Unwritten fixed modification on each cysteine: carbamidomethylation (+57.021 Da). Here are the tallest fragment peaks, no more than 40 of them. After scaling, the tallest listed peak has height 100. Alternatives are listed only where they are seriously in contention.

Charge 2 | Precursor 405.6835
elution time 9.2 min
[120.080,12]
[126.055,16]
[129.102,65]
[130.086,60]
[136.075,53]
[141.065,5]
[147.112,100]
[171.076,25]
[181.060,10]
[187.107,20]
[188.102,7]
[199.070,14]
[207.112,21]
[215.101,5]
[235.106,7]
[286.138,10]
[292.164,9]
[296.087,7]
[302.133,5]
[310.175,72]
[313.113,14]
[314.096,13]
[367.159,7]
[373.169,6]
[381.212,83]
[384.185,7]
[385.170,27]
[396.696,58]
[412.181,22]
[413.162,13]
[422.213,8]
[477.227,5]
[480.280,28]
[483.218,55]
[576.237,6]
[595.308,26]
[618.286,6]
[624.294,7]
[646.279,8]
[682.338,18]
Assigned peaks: 147.112 is y(1); 477.227 is y(4); 624.294 is y(5); 129.102 is y(1)-H2O; 130.086 is y(1)-NH3; 373.169 is y(3)-NH3; 120.080 is immonium F
Top candidate: ADFSNEK [0.95]
Monoisotopic mass: 809.3555 Da
Precursor error: -3.8 ppm
Matched intensity: 27%
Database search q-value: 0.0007
Observed mass: 809.352 Da
Residues the ladder does not order: A1-D2, S4-E6
Another precursor seems to contribute: QSDVAYK [z=2] - 310.175 is y(2); 381.212 is y(3); 480.280 is y(4); 595.308 is y(5); 682.338 is y(6)

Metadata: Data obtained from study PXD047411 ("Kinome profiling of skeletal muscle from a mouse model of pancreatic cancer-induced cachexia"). Sample species: Mus musculus. Quadriceps lysate (1 mg protein) enriched on multiplexed kinase inhibitor beads, then reduced, alkylated and digested with trypsin; C18 cleanup; nanoLC C18 120-min gradient; Orbitrap data-dependent acquisition with HCD. Conditions of this sample: strain: C57BL/6J; material: quadriceps muscle; extract: multiplexed kinase inhibitor bead enrichment. The digestion used trypsin. Instrument: Q Exactive HF; fragmentation: HCD.